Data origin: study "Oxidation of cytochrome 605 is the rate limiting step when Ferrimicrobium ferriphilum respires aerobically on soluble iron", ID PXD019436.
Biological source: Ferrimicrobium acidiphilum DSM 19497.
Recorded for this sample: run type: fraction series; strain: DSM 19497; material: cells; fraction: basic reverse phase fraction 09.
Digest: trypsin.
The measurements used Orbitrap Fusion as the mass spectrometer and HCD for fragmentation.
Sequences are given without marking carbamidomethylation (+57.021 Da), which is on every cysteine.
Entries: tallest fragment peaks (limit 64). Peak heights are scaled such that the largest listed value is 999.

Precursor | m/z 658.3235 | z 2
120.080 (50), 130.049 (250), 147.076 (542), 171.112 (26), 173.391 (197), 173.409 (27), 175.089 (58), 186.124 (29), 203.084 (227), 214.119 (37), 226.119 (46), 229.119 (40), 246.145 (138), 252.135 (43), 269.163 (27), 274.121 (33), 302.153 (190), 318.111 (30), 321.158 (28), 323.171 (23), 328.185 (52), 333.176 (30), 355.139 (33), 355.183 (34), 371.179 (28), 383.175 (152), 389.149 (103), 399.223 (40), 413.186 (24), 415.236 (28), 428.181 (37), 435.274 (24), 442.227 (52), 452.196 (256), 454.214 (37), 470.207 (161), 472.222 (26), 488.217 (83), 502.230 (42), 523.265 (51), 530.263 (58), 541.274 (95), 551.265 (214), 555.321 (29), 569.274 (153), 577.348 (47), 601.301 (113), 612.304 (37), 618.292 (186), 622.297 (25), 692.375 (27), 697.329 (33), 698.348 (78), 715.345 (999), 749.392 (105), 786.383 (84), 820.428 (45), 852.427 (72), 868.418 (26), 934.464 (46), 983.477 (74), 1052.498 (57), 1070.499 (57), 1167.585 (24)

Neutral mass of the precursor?
From (m/z − 1.00728) × 2 we get 1314.632 Da.

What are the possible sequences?
MAVLDAPPGMSVQ (very strong)

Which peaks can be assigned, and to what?
130.049 y1-NH3, 147.076 y1, 171.112 int AV, 175.089 a2, 203.084 b2, 229.119 y2-NH3, 246.145 y2, 252.135 int PPG, 302.153 b3, 323.171 int APPG, 328.185 int VLD, 333.176 y3, 383.175 int PPGM, 399.223 int AVLD, 415.236 b4, 470.207 int PPGMS, 472.222 int PGMSV, 530.263 b5, 569.274 int PPGMSV, 601.301 b6, 618.292 y6, 697.329 y7-H2O, 698.348 b7, 715.345 y7, 786.383 y8, 852.427 b9, 1052.498 b11-H2O, 1070.499 b11

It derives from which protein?
Phage tail sheath protein (FEAC_28460, A0A0D8FR14), residues 285 to 297.

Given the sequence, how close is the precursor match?
theoretical_mz=658.3229; error=+1.0 ppm.

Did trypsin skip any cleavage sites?
None were missed.